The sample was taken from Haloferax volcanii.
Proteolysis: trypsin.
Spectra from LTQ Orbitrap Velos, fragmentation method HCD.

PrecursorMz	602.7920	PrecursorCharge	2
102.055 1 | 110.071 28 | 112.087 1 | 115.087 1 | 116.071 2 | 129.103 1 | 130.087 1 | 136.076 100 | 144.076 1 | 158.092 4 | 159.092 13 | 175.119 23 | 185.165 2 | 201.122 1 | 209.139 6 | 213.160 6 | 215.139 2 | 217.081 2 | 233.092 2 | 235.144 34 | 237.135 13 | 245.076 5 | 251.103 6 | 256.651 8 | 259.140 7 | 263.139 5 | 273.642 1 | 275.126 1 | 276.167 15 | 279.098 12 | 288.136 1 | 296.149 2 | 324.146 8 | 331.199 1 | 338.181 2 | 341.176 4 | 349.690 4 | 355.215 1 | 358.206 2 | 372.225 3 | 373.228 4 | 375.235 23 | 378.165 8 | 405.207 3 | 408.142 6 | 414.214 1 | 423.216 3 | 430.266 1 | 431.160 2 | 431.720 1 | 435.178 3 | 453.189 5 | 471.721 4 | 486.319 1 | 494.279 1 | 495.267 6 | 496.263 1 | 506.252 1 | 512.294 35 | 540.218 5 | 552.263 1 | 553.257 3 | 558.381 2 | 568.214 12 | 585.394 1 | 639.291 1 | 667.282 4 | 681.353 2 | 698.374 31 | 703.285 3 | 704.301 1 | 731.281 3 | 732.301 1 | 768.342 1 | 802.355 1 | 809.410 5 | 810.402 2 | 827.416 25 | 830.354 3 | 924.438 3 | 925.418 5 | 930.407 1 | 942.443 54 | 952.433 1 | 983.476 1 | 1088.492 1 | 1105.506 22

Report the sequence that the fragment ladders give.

The precursor at m/z 602.7920, charge 2+, has a neutral mass of 1203.569 Da.

y series | from C-terminus | start H2O + H+ (19.018):
y1 175.119: +156.101 = R
y2 276.167: +101.048 = T
y3 375.235: +99.068 = V
y4 512.294: +137.059 = H
y5 698.374: +186.080 = W
y6 827.416: +129.042 = E
y7 942.443: +115.027 = D
y8 1105.506: +163.063 = Y
Gap from the last y ion to MH+: 99.07 = V

For the b series, read from the N-terminus and start from a proton (1.007):
b2 263.139: +262.132 = a gap consistent with V + Y
b3 378.165: +115.026 = D
b 830.354: +452.189 = a gap that this step does not resolve
Final b -> MH+ less water: 356.21 = a gap that this step does not resolve

Answer: the peptide is VYDEWHVTR, with calculated mass 1203.567 Da.

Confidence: very high
Peak labels:
  102.055 immonium E
  110.071 immonium H
  112.087 immonium R-NH3
  136.076 immonium Y
  158.092 y1-NH3
  159.092 immonium W
  175.119 y1
  201.122 internal VT
  209.139 internal HV-CO
  217.081 internal DE-CO
  235.144 a2
  237.135 internal HV
  245.076 internal DE
  251.103 internal YD-CO
  256.651 y4(2+)
  259.140 y2-NH3
  263.139 b2
  276.167 y2
  279.098 internal YD
  296.149 internal WH-CO
  324.146 internal WH
  338.181 internal HVT
  341.176 y5-NH3(2+)
  349.690 y5(2+)
  358.206 y3-NH3
  375.235 y3
  378.165 b3
  405.207 y6-H2O(2+)
  408.142 internal YDE
  414.214 y6(2+)
  423.216 internal WHV
  435.178 internal EWH-H2O
  453.189 internal EWH
  471.721 y7(2+)
  494.279 y4-H2O
  495.267 y4-NH3
  512.294 y4
  553.257 y8(2+)
  568.214 internal DEWH
  681.353 y5-NH3
  698.374 y5
  802.355 a6
  809.410 y6-H2O
  827.416 y6
  830.354 b6
  924.438 y7-H2O
  925.418 y7-NH3
  942.443 y7
  1105.506 y8